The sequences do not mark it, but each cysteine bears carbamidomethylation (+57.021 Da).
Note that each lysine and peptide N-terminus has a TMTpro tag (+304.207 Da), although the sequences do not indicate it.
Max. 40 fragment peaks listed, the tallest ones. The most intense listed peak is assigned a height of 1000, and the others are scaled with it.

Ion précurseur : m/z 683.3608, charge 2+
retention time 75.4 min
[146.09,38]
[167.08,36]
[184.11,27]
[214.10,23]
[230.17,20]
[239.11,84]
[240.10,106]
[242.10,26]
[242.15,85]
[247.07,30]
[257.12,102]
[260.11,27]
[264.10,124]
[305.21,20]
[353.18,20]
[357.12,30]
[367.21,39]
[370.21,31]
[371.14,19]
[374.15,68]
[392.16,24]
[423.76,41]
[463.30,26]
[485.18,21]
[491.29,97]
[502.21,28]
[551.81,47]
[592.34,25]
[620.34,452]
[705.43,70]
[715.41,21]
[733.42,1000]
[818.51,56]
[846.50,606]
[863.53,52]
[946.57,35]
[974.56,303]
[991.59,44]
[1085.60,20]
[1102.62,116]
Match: WELLQQMN (near certain)
Elemental formula: C55[13C]7H97N13[15N]2O17S; Cleavages seen: 6 of 7; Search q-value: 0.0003; Protein's organism: Homo sapiens; Peptide ends: one end was not made by the enzyme; Order not shown by the fragments: M7-N8
Assigned peaks: internal LQ at 242.15 | y2-NH3 at 247.07 | internal QQ at 257.12 | internal QM at 260.11 | y2 at 264.10 | tag ion at 305.21 | internal LQQ at 370.21 | y3-H2O at 374.15 | y3 at 392.16 | a1 at 463.30 | b1 at 491.29 | y4-H2O at 502.21 | a2 at 592.34 | b2 at 620.34 | a3 at 705.43 | b3-H2O at 715.41 | b3 at 733.42 | a4 at 818.51 | b4 at 846.50 | a5 at 946.57 | b5 at 974.56 | b6-NH3 at 1085.60 | b6 at 1102.62

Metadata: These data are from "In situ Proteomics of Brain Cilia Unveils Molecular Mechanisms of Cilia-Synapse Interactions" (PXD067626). Sample source (organism): Mus musculus. The sample: extract: streptavidin-enriched biotinylated proteins; fraction: fraction 7. The proteins had been digested by trypsin. Ion dissociation was performed by HCD.